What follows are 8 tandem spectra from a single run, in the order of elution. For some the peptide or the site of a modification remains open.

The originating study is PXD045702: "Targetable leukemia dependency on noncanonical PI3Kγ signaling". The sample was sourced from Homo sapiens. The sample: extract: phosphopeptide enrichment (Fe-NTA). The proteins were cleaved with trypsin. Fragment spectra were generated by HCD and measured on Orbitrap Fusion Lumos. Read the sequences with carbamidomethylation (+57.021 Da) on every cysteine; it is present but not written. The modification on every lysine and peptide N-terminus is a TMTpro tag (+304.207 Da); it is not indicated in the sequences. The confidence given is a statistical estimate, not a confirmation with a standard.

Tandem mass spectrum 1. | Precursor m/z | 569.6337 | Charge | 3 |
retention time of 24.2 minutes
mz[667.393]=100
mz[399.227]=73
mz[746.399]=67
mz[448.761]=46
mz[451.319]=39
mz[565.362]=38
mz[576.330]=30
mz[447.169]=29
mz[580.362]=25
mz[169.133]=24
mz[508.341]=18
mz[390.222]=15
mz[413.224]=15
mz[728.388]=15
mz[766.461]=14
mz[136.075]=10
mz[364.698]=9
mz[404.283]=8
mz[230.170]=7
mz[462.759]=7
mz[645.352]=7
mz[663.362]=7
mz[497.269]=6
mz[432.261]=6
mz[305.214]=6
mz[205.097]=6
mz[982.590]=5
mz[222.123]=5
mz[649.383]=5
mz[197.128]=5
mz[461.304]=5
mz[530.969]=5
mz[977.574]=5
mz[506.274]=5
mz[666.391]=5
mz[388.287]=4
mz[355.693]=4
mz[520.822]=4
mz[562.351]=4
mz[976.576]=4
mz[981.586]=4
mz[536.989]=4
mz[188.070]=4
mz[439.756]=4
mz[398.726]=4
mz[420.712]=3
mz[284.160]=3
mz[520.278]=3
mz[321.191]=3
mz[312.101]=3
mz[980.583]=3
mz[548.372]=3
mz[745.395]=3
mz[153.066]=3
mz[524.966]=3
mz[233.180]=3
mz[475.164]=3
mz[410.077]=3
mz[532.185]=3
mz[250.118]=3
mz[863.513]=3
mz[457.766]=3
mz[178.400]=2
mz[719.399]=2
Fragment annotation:
- int PV-CO, 169.133
- int PV, 197.128
- int PVS, 284.160
- cleaved tag, 305.214
- b1, 404.283
- y5²⁺, 432.261
- y1, 451.319
- b2, 461.304
- y2-H2O, 562.351
- b3, 576.330
- y2, 580.362
- b4-H2O, 645.352
- y3-H2O, 649.383
- b4, 663.362
- y3, 667.393
- b5-H3PO4, 746.399
- y4, 766.461
- y5, 863.513
Putative peptide: VGDST[+79.9663]PVSEK
Conf.: 95%
Runners-up: VGDS[+79.9663]TPVSEK 5%
The site of the modification is ambiguous.
Monoisotopic mass: 1705.8785 Da | Bond coverage: 9 of 9 | From protein: Golgi reassembly-stacking protein 2 (GORASP2, Q9H8Y8)

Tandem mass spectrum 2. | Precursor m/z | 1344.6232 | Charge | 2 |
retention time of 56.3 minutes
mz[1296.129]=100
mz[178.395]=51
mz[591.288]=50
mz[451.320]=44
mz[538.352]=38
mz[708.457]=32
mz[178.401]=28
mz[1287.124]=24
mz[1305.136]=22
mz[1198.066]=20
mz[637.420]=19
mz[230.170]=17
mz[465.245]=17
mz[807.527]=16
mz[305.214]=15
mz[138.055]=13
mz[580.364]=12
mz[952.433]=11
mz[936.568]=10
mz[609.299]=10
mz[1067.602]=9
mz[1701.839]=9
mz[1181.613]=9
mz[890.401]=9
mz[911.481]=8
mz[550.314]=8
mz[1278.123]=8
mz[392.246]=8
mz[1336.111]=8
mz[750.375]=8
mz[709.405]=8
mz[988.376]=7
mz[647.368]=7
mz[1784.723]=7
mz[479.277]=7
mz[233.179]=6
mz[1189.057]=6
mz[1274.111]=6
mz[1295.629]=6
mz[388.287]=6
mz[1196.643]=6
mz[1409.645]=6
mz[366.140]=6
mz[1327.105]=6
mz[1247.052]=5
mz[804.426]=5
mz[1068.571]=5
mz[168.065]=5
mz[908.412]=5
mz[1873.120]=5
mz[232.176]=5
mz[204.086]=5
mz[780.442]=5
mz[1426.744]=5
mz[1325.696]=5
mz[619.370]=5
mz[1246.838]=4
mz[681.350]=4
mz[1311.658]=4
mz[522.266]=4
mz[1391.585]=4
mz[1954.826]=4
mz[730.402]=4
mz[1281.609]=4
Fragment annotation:
- cleaved tag, 305.214
- b1, 392.246
- y1, 451.320
- b2, 479.277
- b3, 550.314
- y2, 580.364
- b4, 681.350
- y3, 709.405
- b5-H3PO4, 750.375
- y4, 780.442
- y5, 911.481
- b7-H3PO4, 952.433
- y8, 1181.613
- prec-H3PO4²⁺, 1295.629
- prec-NH3²⁺, 1336.111
- b12-H3PO4, 1409.645
Putative peptide: SSAMS[+79.9663]SDGSLAENGVMAEEK
Conf.: 65%
Runners-up: SSAMSS[+79.9663]DGSLAENGVMAEEK 30%
The site of the modification is ambiguous.
From protein: Constitutive coactivator of PPAR-gamma-like protein 1 (FAM120A, Q9NZB2)

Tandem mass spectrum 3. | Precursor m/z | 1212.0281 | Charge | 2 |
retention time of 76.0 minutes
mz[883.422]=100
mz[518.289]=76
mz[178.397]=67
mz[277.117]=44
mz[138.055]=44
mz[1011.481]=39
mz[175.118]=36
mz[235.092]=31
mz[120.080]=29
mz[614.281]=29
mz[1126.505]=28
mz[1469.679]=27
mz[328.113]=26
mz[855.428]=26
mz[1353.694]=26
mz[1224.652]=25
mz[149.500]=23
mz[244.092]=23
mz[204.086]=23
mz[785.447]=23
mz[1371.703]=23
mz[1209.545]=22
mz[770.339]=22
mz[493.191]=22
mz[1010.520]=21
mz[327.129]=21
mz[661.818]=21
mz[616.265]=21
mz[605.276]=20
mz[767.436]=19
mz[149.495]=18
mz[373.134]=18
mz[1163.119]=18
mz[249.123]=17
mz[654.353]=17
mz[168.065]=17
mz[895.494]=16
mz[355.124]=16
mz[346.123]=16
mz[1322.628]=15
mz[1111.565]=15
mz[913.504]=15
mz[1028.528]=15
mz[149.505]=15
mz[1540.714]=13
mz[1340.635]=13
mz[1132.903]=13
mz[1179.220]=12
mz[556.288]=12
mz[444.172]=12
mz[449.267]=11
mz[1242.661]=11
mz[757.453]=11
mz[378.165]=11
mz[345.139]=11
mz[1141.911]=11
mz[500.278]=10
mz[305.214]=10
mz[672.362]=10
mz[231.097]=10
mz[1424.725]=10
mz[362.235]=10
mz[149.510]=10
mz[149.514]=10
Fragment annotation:
- imm F, 120.080
- int ET, 231.097
- y2, 235.092
- int QD, 244.092
- int FE-CO, 249.123
- int FE, 277.117
- cleaved tag, 305.214
- int QDT-H2O, 327.129
- int QDT, 345.139
- y3-H2O, 346.123
- b1, 362.235
- int AEDG, 373.134
- int FET, 378.165
- b2, 449.267
- y4-H2O, 493.191
- b3-H3PO4, 518.289
- b3, 616.265
- b5-H3PO4, 672.362
- b5, 770.339
- b6-H3PO4, 785.447
- a6, 855.428
- b6, 883.422
- b7-H3PO4, 913.504
- b7, 1011.481
- b8-H3PO4, 1028.528
- b8, 1126.505
- b9-H2O, 1209.545
- b10-H3PO4, 1242.661
- b10-H2O, 1322.628
- b10, 1340.635
- b11-H3PO4, 1371.703
- b11, 1469.679
- b12, 1540.714
Putative peptide: GSS[+79.9663]PGIQDTLEAEDGAFETD
Conf.: 99%
Monoisotopic mass: 2422.0386 Da | Bond coverage: 11 of 19 | From protein: WD repeat-containing protein 3 (WDR3, Q9UNX4) | Specificity: one end was not made by the enzyme

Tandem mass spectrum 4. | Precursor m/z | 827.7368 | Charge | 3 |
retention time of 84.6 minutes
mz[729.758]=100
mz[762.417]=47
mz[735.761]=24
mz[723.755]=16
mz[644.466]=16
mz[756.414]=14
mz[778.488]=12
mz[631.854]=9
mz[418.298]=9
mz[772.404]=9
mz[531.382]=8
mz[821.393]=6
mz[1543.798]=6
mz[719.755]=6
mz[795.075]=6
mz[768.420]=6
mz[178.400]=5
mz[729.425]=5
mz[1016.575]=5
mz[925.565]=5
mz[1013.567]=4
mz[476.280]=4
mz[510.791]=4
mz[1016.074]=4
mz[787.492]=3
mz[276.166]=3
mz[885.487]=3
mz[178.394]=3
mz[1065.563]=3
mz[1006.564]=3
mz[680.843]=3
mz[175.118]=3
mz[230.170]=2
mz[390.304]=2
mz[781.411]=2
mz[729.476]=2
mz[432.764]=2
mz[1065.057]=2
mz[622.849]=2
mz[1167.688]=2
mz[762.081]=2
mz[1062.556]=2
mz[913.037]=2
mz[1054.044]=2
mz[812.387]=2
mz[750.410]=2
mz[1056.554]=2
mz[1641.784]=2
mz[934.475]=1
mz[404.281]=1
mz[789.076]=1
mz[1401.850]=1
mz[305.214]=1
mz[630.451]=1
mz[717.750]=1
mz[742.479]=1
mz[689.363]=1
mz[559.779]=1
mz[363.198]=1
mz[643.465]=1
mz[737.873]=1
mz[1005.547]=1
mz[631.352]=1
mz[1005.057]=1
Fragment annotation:
- y1, 175.118
- y2, 276.166
- cleaved tag, 305.214
- y3, 363.198
- a1, 390.304
- b1, 418.298
- y5-H3PO4²⁺, 432.764
- y6-H3PO4²⁺, 476.280
- b2, 531.382
- y7-H3PO4²⁺, 559.779
- b3, 644.466
- y9-H3PO4²⁺, 680.843
- prec-H3PO4³⁺, 795.075
- b6-H3PO4, 925.565
- b8-H3PO4, 1167.688
Putative peptide: ILIPS[+79.9663]DIES[+79.9663]SKS[+79.9663]STR
Conf.: 65%
Runners-up: ILIPS[+79.9663]DIES[+79.9663]S[+79.9663]KSSTR 15%; ILIPS[+79.9663]DIESS[+79.9663]KS[+79.9663]STR 10%
The site of the modification is ambiguous.
From protein: NK-tumor recognition protein (NKTR, P30414)

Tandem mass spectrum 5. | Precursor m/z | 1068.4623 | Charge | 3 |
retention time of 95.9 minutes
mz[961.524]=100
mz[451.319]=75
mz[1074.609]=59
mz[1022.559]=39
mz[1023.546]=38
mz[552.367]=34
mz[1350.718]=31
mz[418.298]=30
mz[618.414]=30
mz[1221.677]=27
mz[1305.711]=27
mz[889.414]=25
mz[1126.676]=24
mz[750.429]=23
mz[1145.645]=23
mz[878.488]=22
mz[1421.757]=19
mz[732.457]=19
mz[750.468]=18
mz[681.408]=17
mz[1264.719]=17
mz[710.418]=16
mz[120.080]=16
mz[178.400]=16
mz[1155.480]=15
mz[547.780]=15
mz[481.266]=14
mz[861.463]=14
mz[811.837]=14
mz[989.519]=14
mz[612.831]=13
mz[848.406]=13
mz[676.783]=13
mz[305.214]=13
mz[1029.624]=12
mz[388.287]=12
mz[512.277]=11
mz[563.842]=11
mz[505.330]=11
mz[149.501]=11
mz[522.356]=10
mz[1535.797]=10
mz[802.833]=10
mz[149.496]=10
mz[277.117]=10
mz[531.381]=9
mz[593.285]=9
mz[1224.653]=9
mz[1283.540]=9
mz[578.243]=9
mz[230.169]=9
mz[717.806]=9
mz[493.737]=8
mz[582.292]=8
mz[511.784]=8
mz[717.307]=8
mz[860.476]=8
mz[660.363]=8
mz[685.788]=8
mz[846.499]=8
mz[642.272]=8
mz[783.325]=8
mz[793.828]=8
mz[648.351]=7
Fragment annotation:
- imm F, 120.080
- int FE, 277.117
- cleaved tag, 305.214
- b1, 418.298
- y1, 451.319
- b2, 505.330
- y2, 552.367
- b3, 618.414
- y3, 681.408
- b4, 732.457
- y4-H3PO4, 750.429
- b5, 846.499
- y4, 848.406
- y5-H3PO4, 878.488
- b6, 961.524
- b7, 1074.609
- b8, 1221.677
- b9, 1350.718
- b10, 1421.757
- b11, 1535.797
Putative peptide: LSLNNDIFEANS[+79.9663]DS[+79.9663]DQQS[+79.9663]ETK
Conf.: 90%
Monoisotopic mass: 3202.3643 Da | Bond coverage: 15 of 20 | From protein: M-phase phosphoprotein 8 (MPHOSPH8, Q99549)

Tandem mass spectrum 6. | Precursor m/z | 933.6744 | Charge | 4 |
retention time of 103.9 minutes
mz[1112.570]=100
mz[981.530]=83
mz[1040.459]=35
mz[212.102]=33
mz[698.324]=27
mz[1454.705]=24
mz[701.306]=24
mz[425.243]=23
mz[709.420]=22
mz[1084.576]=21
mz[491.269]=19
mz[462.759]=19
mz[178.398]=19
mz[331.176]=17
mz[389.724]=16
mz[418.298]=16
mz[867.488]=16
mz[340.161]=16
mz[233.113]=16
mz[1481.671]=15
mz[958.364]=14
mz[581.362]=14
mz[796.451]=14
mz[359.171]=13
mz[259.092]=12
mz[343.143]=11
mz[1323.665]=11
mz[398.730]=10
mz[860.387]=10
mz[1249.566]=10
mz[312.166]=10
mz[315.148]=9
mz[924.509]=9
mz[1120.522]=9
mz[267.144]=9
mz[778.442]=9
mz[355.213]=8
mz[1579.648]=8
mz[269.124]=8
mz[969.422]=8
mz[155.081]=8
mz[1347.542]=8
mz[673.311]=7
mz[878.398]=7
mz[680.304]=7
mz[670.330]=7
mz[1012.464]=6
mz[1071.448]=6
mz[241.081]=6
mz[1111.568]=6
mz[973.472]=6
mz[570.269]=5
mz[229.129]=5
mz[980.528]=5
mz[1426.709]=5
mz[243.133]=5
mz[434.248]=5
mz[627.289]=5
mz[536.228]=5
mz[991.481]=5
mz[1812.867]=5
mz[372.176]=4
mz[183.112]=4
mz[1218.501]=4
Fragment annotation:
- int PGG, 212.102
- y2, 233.113
- int PGGG, 269.124
- int PGGGA, 340.161
- int GGMP, 343.143
- int PGGF, 359.171
- int IEE, 372.176
- b1, 418.298
- b2, 581.362
- b3, 709.420
- b4-H2O, 778.442
- b4, 796.451
- b5, 867.488
- b6, 924.509
- b7, 981.530
- a8, 1084.576
- b8, 1112.570
- b11, 1323.665
- a12, 1426.709
- b12, 1454.705
- y16-H3PO4, 1481.671
- y16, 1579.648
- b16, 1812.867
Putative peptide: LYQSAGGMPGGMPGGFPGGGAPPSGGASS[+79.9663]GPTIEEVD as its M+1 isotope
Conf.: 25%
Runners-up: LYQSAGGMPGGMPGGFPGGGAPPSGGAS[+79.9663]SGPTIEEVD as its M+1 isotope 25%; LYQSAGGMPGGMPGGFPGGGAPPS[+79.9663]GGASSGPTIEEVD as its M+1 isotope 25%; LYQSAGGMPGGMPGGFPGGGAPPSGGASSGPT[+79.9663]IEEVD as its M+1 isotope 10%
The site of the modification is ambiguous.
From protein: Heat shock cognate 71 kDa protein (HSPA8, P11142)

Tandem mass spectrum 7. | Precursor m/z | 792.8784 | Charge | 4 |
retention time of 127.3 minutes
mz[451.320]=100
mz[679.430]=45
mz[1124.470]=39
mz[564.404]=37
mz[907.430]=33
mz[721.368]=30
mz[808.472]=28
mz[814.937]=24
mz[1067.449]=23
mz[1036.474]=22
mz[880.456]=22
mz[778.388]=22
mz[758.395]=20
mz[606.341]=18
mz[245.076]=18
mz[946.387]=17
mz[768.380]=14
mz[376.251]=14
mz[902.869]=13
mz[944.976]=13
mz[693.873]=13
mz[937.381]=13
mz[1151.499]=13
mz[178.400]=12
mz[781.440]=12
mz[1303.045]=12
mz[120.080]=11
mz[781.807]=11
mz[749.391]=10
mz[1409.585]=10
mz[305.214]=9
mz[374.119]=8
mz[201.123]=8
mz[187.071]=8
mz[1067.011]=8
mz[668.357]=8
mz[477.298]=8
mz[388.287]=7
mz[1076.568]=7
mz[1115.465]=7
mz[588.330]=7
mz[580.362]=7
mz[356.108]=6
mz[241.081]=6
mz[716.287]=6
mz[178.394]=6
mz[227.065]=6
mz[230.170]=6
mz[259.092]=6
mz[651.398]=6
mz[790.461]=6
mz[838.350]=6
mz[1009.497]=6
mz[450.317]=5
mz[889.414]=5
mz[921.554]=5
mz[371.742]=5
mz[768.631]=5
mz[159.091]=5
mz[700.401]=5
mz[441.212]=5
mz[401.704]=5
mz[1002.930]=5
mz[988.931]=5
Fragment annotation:
- int GE, 187.071
- int SI, 201.123
- int ED-H2O, 227.065
- int EE-H2O, 241.081
- int ED, 245.076
- int EE, 259.092
- cleaved tag, 305.214
- int EED-H2O, 356.108
- int EED, 374.119
- b1, 376.251
- y1, 451.320
- b2, 477.298
- y2, 564.404
- b3-H2O, 588.330
- b3, 606.341
- y3, 679.430
- b4, 721.368
- y10-H2O²⁺, 749.391
- y10²⁺, 758.395
- b5, 778.388
- y4-H2O, 790.461
- y4, 808.472
- y11²⁺, 814.937
- y12²⁺, 880.456
- b6-H2O, 889.414
- b6, 907.430
- y5, 921.554
- y13²⁺, 944.976
- y14²⁺, 1009.497
- b7, 1036.474
- y15²⁺, 1067.011
- b8, 1151.499
- b10, 1409.585
Putative peptide: ATEDGEEDEEMIESIENLEDLK with a sodium ion in place of a proton (+21.982 Da); the site is not settled
Conf.: 90%
From protein: DNA replication licensing factor MCM2 (MCM2, P49736)

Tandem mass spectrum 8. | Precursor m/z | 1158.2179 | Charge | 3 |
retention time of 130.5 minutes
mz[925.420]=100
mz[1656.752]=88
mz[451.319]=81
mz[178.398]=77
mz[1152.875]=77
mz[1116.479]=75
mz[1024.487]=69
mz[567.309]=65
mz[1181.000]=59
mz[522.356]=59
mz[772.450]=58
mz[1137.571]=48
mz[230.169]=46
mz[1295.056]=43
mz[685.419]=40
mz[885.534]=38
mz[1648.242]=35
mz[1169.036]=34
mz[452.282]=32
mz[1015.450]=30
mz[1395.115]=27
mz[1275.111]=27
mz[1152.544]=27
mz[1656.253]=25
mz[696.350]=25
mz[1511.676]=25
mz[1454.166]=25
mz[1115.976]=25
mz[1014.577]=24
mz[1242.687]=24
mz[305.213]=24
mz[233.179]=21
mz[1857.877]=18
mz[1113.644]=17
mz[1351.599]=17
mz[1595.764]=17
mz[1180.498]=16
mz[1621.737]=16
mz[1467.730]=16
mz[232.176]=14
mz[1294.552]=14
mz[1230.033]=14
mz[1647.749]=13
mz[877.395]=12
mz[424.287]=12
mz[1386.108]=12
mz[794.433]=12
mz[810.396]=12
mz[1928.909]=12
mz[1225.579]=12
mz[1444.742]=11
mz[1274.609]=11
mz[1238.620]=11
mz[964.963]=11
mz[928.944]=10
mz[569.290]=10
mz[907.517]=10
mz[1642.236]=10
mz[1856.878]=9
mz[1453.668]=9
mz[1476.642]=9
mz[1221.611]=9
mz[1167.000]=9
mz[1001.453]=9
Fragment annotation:
- cleaved tag, 305.213
- a1, 424.287
- y1, 451.319
- b1, 452.282
- y2, 522.356
- b2, 567.309
- y3, 685.419
- b3, 696.350
- y4, 772.450
- b4, 810.396
- y5, 885.534
- b5, 925.420
- y13²⁺, 928.944
- y6, 1014.577
- b6, 1024.487
- y7, 1113.644
- b7, 1137.571
- prec-NH3³⁺, 1152.544
- prec-NH3³⁺ M+1, 1152.875
- b8, 1238.620
- y8, 1242.687
- y19²⁺, 1274.609
- y19²⁺ M+1, 1275.111
- y22²⁺, 1453.668
- y22²⁺ M+1, 1454.166
- y11, 1595.764
- y13, 1856.878
- y13 M+1, 1857.877
Putative peptide: FDENDVITCFANFESDEVELSYAK with a sodium ion in place of a proton (+21.982 Da) (unlocalised)
Conf.: 90%
From protein: Heterogeneous nuclear ribonucleoprotein U (HNRNPU, Q00839)